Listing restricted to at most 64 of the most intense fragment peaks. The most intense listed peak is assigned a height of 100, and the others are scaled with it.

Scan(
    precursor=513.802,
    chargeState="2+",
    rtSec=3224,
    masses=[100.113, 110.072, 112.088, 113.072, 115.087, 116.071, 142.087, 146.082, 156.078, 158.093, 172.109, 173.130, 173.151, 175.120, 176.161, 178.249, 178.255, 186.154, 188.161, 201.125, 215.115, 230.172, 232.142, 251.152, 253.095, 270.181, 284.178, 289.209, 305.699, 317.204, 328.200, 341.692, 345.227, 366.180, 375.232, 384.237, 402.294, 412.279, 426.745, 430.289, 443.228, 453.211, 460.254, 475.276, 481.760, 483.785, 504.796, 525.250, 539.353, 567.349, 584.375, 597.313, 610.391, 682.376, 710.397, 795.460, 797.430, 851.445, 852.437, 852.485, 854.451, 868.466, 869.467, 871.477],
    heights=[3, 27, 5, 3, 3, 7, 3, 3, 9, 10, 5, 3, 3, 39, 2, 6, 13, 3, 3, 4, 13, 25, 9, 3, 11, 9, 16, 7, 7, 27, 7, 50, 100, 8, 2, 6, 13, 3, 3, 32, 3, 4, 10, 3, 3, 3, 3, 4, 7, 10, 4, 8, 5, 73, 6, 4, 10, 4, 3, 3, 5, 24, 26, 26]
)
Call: (tmt)-SLHDIGR (confidence 99%)
Mods: a TMT 6/10/11-plex tag on the N-terminus
Intensity explained: 69%
Backbone bonds with an ion: 6 of 6
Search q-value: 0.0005
Neutral mass: 1025.589 Da
Cleavage: one end was not made by the enzyme
Explained peaks: 345.227 [y3]; 682.376 [b4]; 341.692 [b4 2+]; 175.120 [y1]; 430.289 [b2]; 110.072 [H immonium]; 317.204 [b1]; 230.172 [cleaved tag]; 402.294 [a2]; 215.115 [y2-NH3]; 253.095 [int(HD)]; 158.093 [y1-NH3]; 567.349 [b3]; 460.254 [y4]; 232.142 [y2]; 366.180 [int(LHD)]; 597.313 [y5]; 289.209 [a1]; 539.353 [a3]; 328.200 [y3-NH3]; 710.397 [y6]; 112.088 [R-NH3 immonium]; 795.460 [b5]; 504.796 [precursor-H2O 2+]; 412.279 [b2-H2O]; 443.228 [y4-NH3]; 251.152 [int(LH)]; 426.745 [b6 2+]; 852.485 [b6]

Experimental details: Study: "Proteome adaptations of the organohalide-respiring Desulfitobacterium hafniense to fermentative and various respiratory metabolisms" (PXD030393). Sampled organism(s): Desulfitobacterium hafniense DCB-2. The sample: strain: DCB-2; material: cells; extract: OFF-Gel peptide fraction; fraction: 10. The sample was digested using trypsin. Spectra from Orbitrap Fusion Lumos, fragmentation method HCD.